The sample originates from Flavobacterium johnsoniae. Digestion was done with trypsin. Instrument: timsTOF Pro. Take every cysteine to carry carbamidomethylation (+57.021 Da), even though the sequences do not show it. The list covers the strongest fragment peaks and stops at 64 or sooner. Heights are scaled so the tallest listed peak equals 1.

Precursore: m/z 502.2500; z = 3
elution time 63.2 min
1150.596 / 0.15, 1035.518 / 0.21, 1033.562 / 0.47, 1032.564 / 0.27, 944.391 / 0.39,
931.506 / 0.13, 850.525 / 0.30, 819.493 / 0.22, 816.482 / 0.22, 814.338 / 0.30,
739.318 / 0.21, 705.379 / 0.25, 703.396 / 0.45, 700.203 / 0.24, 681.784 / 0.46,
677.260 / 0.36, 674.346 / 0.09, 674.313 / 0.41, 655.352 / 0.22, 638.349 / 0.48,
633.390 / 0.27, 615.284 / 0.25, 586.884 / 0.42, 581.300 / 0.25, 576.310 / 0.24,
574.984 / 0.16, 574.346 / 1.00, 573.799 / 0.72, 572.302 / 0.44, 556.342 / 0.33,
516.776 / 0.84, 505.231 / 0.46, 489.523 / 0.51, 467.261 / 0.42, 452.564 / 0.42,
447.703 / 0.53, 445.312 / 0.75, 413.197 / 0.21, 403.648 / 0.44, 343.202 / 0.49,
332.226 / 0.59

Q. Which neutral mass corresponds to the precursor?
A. From (m/z − 1.00728) × 3 we get 1503.728 Da.

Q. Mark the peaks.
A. y3 +GKK = 332.226; y4 +L = 445.312; y5 +E = 574.346; y6 +E = 703.396; y7 +I = 816.482; y8 +D = 931.506; y9 +T = 1032.564; y9 2+ = 516.776; y10 2+ +E = 581.300; y5-H2O = 556.342; y6-H2O 2+ = 343.202; y10-H2O 2+ = 572.302

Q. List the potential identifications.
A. DDIETDIEELGKK, probability 99%

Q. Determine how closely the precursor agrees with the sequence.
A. Theoretical m/z = 502.2508, thus error = -1.5 ppm.

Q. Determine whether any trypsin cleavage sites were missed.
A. Total missed: 1 (after K12).

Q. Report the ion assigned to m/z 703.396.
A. m/z 703.396: y6, the last 6 residues (EELGKK), charge 1+.